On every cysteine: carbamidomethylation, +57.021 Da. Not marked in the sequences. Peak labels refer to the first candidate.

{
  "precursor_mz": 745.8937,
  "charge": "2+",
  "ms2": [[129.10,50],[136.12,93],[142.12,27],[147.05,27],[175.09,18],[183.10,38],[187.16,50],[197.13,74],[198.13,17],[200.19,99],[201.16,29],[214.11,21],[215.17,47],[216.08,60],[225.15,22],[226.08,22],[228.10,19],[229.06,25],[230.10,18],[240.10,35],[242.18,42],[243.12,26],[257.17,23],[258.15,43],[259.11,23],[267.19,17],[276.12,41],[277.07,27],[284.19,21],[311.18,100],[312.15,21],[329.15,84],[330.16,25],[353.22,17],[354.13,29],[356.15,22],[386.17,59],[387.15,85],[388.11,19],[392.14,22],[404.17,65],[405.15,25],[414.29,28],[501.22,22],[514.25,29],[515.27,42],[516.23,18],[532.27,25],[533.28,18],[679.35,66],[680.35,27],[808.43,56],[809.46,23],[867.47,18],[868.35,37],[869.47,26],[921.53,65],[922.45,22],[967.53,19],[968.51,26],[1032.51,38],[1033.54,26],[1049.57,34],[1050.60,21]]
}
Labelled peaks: 311.18 (b3-H2O), 329.15 (b3), 197.13 (b2-H2O), 679.35 (y5), 404.17 (y3), 921.53 (y7), 808.43 (y6), 129.10 (y1-H2O), 187.16 (a2), 215.17 (b2), 276.12 (y2), 1049.57 (y8), 514.25 (y4-H2O), 414.29 (a4), 680.35 (y5 M+1), 147.05 (y1), 532.27 (y4), 405.15 (y3 M+1), 809.46 (y6 M+1), 922.45 (y7 M+1), 1050.60 (y8 M+1)
Call: LTNIQIEFQQEK 99%
Chemical formula: C66H107N17O22; Theoretical neutral mass: 1489.7777 Da; Precursor mass error: -3.2 ppm; Matched intensity: 41%; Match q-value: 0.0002; Residues the ladder does not order: L1-T2

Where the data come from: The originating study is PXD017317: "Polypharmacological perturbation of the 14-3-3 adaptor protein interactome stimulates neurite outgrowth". Species sampled: Rattus norvegicus. Experimental condition: material: cortical neuron lysate; time: 7 days in vitro; extract: GST-14-3-3 epsilon pull-down. Digested with trypsin. Measured on Orbitrap Fusion. Expect fragment mass errors of up to 0.5 m/z.